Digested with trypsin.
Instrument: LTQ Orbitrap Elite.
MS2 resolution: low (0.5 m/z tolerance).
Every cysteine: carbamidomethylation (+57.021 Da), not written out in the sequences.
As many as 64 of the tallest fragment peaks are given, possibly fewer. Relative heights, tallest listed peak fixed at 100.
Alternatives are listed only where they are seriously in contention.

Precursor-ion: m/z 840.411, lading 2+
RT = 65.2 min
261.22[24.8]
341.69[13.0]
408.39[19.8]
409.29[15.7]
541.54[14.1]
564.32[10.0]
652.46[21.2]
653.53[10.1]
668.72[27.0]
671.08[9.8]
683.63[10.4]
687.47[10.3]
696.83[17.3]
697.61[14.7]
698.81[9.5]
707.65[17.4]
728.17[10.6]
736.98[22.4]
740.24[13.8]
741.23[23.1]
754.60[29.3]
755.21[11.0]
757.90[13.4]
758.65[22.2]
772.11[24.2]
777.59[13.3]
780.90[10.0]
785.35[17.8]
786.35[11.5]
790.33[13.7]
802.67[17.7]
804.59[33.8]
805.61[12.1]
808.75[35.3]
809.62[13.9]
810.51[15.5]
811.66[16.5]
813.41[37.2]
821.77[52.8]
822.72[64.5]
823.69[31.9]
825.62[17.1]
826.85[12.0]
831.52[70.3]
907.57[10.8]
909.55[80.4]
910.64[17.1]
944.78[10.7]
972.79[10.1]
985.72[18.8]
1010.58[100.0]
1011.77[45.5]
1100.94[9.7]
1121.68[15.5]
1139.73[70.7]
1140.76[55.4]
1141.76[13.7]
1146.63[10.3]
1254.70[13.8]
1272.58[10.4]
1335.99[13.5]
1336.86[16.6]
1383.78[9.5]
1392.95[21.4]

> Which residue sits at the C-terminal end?
The residue is lysine (K).

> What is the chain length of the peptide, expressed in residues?
Residues: 17.

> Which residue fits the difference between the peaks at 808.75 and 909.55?
The interval measures 100.80 and matches threonine (T), residue mass 101.05.

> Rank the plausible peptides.
1. TADGPVETTTDALFGGK (99%)

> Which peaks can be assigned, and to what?
ion	m/z
y3	261.22
y4	408.39
b6	541.54
b7-H2O	652.46
b7-H2O iso1	653.53
y13²⁺	668.72
y7	707.65
y15²⁺	754.60
y16²⁺	790.33
y8	808.75
y8 iso1	809.62
parent-H2O²⁺	831.52
y9	909.55
y9 iso1	910.64
y10	1010.58
y10 iso1	1011.77
y11-H2O	1121.68
y11	1139.73
y11 iso1	1140.76
b13-H2O	1254.70
b13	1272.58
y13	1335.99
y14	1392.95

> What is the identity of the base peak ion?
The peak at m/z 1010.58 comes from y10, that is, the last 10 residues (TTTDALFGGK), charge 1+.

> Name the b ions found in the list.
b6 and b13.